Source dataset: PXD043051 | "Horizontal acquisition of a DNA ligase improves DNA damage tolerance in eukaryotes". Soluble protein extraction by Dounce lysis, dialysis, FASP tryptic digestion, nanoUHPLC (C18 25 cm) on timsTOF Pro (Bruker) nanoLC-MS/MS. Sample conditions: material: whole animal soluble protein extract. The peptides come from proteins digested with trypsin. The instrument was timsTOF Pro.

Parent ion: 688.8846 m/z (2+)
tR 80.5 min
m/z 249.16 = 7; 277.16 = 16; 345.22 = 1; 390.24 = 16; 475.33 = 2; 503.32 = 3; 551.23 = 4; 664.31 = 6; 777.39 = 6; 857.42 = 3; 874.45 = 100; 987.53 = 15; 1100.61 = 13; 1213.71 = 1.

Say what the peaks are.
y4 = 551.23, y5 = 664.31, y6 = 777.39, y7 = 874.45, y8 = 987.53, y9 = 1100.61, y10 = 1213.71, b2 = 277.16, b3 = 390.24, b4 = 503.32, y7-NH3 = 857.42, a2 = 249.16, a4 = 475.33

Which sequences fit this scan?
1. YLLLPLIC(+57.02)SER | 0.99